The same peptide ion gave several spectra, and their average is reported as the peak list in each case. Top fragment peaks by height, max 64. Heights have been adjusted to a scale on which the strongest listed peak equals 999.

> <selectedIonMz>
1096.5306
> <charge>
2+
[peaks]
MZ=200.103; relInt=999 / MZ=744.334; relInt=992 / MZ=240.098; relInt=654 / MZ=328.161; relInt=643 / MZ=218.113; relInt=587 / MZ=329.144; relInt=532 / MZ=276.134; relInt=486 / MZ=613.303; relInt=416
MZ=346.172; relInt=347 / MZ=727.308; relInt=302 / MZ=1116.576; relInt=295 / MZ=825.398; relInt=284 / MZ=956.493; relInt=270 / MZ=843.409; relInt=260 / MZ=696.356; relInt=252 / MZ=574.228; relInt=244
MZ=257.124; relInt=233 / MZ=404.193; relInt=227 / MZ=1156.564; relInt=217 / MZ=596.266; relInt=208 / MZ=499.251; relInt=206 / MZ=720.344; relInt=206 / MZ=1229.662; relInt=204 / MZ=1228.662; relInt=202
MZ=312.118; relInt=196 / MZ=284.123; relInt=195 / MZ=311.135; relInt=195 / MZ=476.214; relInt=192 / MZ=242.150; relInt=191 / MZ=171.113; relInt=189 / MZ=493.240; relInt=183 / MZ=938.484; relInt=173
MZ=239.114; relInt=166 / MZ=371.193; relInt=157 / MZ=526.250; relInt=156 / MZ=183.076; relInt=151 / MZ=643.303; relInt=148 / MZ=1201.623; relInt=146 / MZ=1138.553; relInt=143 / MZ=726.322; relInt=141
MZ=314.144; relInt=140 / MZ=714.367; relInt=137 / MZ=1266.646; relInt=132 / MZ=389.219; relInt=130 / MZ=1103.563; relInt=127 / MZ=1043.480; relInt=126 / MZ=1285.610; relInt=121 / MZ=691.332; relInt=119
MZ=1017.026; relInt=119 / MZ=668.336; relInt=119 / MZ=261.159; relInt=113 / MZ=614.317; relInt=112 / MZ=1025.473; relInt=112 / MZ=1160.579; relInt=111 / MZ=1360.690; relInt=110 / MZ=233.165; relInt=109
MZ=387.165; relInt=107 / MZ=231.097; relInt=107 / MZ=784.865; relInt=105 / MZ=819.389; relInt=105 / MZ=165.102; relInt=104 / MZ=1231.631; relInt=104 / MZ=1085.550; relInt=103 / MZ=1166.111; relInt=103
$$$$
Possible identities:
  AVAEGANMPTTIEATELFQQA 99%
Mods: none
Share of listed intensity explained: 48%
Taxon: Escherichia coli
Stretches of unproven order: A1-V2, G5-A6, N7-M8, P9-T11, A14-L17, Q20-A21
Peak identities: 171.11 b2+ | 200.10 y2-H2O+ | 218.11 y2+ | 242.15 b3+ | 328.16 y3-H2O+ | 329.14 y3-NH3+ | 346.17 y3+ | 371.19 b4+ | 389.22 int LFQ | 404.19 int FQQ | 476.21 y4-NH3+ | 493.24 y4+ | 499.25 b6+ | 596.27 b7-NH3+ | 726.32 b8-H2O+ | 727.31 b8-NH3+ | 744.33 b8+ | 819.39 y7-NH3+ | 1025.47 b11-H2O+ | 1043.48 b11+ | 1138.55 b12-H2O+ | 1156.56 b12+ | 1285.61 b13+

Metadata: The sample analysed here came from Escherichia coli. Fragmentation by HCD.